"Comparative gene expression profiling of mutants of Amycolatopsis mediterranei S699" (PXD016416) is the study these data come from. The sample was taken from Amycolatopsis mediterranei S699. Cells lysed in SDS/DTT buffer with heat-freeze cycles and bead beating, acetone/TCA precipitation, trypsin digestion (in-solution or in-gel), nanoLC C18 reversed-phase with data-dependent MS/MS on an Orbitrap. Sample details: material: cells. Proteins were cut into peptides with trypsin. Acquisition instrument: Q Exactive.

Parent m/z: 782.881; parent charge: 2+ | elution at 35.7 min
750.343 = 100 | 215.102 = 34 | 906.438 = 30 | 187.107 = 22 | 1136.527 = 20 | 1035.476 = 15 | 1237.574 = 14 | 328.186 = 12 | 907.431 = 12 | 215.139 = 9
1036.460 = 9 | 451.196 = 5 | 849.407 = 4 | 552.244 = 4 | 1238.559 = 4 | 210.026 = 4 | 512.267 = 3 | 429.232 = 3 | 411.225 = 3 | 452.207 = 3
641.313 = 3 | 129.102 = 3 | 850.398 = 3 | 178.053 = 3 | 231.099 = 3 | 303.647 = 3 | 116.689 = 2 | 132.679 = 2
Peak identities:
ion	m/z
y4	451.20
y5	552.24
y7	750.34
y8	849.41
y9	906.44
y10	1035.48
y11	1136.53
y12	1237.57
b2	215.10
b3	328.19
b4	429.23
y1-H2O	129.10
b4-H2O	411.23
b5-H2O	512.27
b6-H2O	641.31
a2	187.11
internal LT	215.14
internal TE	231.10
Possible identities: {"DVLTTEGVPTTC[Carbamidomethyl]GSK": "99%"}
Modifications: carbamidomethylation on C12
Formula: C64H109N17O26S
Explained intensity: 87%
Backbone bonds with an ion: 9 of 14
Protein's organism: Amycolatopsis mediterranei
Residues the ladder does not order: D1-V2, P9-T10, C12-K15